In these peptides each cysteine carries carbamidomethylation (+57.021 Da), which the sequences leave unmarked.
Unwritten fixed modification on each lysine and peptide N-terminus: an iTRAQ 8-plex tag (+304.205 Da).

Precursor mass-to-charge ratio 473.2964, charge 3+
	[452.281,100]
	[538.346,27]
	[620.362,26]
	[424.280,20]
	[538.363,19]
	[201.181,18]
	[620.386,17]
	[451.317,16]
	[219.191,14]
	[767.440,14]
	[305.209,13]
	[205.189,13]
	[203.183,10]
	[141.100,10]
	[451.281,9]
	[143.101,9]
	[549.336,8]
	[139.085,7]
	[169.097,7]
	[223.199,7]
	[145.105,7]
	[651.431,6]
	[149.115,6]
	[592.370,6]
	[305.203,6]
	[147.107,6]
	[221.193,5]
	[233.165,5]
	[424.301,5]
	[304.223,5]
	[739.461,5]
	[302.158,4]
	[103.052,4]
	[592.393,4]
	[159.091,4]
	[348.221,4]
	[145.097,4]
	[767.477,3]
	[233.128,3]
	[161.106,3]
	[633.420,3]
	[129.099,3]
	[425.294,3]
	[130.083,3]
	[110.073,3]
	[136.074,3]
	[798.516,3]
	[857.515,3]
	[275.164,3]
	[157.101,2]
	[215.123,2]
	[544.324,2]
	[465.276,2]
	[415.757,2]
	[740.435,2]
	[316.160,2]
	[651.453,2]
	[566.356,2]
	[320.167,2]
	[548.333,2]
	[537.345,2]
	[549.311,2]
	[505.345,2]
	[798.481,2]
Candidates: {"FPAFLSK": "99%"}
Elemental formula: C55[13C]14H108N14[15N]2O15
Calculated monoisotopic mass: 1416.8590 Da
Explained intensity: 46%
Measured neutral mass: 1416.867 Da
Stretches of unproven order: none
Labelled peaks: 452.281 b1, 538.346 y2, 620.362 b3, 424.280 a1, 451.317 y1, 767.440 b4, 549.336 b2, 169.097 internal-PA, 651.431 y3, 592.370 a3, 633.420 y3-H2O, 798.516 y4

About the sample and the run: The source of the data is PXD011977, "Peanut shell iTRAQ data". The sample was prepared from Arachis hypogaea. Experimental condition: run type: fraction series; material: shell; extract: high-pH reversed-phase peptide fraction; itraq channels: mixed treatment conditions. The peptides come from proteins digested with trypsin. Mass spectrometer used: TripleTOF 5600.